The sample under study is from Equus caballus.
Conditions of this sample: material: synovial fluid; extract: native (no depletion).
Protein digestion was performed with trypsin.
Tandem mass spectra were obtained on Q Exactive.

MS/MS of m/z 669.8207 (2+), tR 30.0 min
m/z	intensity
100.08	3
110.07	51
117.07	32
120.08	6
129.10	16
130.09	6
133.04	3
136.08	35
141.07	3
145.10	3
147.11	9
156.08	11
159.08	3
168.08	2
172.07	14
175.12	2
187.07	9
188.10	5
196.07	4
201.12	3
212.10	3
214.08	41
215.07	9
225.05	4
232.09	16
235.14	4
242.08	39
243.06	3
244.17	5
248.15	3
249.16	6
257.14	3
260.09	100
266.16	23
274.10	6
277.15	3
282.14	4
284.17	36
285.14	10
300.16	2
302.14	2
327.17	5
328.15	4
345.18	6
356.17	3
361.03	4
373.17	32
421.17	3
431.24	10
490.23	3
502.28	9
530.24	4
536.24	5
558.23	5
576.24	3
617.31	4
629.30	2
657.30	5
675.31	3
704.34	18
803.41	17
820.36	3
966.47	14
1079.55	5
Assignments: 110.07 = immonium H; 117.07 = a1; 120.08 = immonium F; 129.10 = y1-18; 130.09 = y1-17; 136.08 = immonium Y; 147.11 = y1; 159.08 = internal-DA-28; 187.07 = internal-DA; 232.09 = a2; 242.08 = b2-18; 249.16 = internal-LY-28; 257.14 = internal-FH-28; 260.09 = b2; 266.16 = y2-18; 274.10 = internal-SDA; 277.15 = internal-LY; 284.17 = y2; 285.14 = internal-FH; 302.14 = internal-VSD; 345.18 = a3; 356.17 = internal-AFH; 373.17 = b3; 421.17 = internal-SDAF; 431.24 = y3; 502.28 = y4; 536.24 = b4; 617.31 = y5; 704.34 = y6; 803.41 = y7; 966.47 = y8; 1079.55 = y9
Top hit: (cam)-SDLYVSDAFHK
Posterior probability: 70%
Neutral mass: 1337.627 Da